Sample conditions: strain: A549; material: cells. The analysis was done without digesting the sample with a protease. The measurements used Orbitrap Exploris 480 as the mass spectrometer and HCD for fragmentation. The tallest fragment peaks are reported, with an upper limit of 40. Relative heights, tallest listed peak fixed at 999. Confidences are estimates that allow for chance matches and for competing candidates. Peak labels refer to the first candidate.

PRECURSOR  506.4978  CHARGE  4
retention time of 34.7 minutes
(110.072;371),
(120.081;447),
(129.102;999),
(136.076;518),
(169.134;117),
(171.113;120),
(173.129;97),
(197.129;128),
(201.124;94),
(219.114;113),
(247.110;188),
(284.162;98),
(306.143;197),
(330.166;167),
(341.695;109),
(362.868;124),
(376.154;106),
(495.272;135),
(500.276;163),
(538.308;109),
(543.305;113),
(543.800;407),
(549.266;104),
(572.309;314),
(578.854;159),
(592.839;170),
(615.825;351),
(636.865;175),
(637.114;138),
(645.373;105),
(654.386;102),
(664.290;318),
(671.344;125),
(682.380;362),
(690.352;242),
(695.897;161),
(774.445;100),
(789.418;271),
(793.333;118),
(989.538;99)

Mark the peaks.
690.352: y5+
789.418: y6+
989.538: y8+
495.272: y8++
543.800: y9++
362.868: y9+++
572.309: y10++
615.825: y11++
549.266: b4+
664.290: b5+
793.333: b6+
671.344: y12-H2O++
120.081: b2-H2O++
173.129: int(SI-CO)
201.124: int(SI)
110.072: imm. H
136.076: imm. Y

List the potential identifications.
* KQEYDESGPSIVHRKCF, probability 0.99

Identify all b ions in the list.
b4, b5 and b6.

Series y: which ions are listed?
y5, y6, y8, y9, y10 and y11.

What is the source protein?
Actin, cytoplasmic 2 (ACTG1, P63261, Homo sapiens), residues 359 to 375 (other genes whose proteins hold it: 5).